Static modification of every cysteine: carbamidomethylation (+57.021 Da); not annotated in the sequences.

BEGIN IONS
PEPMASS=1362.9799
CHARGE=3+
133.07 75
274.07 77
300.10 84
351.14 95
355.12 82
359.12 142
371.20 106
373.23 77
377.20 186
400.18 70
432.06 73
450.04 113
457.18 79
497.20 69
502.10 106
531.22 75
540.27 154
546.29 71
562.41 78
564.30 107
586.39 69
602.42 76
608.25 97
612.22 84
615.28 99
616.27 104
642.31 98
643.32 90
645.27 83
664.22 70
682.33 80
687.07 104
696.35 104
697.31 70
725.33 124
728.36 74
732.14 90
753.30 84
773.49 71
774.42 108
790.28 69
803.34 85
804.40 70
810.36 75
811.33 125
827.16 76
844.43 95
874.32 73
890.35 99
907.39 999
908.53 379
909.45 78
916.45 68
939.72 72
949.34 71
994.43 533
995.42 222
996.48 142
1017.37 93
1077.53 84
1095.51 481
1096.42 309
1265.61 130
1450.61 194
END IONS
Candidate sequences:
1. LDAVNFIASNASCIVSDAVAGICCESPGLTSPGGGVYTTR - 90%
Molecular formula: C172H276N48O61S3
Calculated monoisotopic mass: 4085.9133 Da
Mass error: +1.1 ppm
Share of listed intensity explained: 56%
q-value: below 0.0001
Source protein: Phycobilisome protein (Tery_0984, Q117G0)
Residues whose order the peaks leave open: L1-A3, V4-I7, S9-S12, C13-E25, S26-P27, G28-L29, G35-V36, T38-R40
Ion assignments:
ion	m/z
y3 +TTR	377.20
y4 +Y	540.27
y6 +GV	696.35
y7 +G	753.30
y8 +G	810.36
y9 +P	907.39
y10 +S	994.43
y11 +T	1095.51
y13 +GL	1265.61
y15++ +SP	725.33
b3 +LDA	300.10
b7	773.49
b8 +A	844.43
b12++	602.42
y3-H2O	359.12
y9-NH3	890.35
y11-H2O	1077.53
b6-H2O	642.31
a4	371.20
y9 isotope	908.53
y10 isotope	995.42
y11 isotope	1096.42

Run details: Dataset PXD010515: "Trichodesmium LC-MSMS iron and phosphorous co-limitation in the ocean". The biological source of the sample is Trichodesmium erythraeum IMS101. The sample: strain: IMS101. The protein sample was treated with trypsin for digestion. Acquired on Orbitrap Fusion. Fragment masses are of low resolution, good to about 0.5 m/z.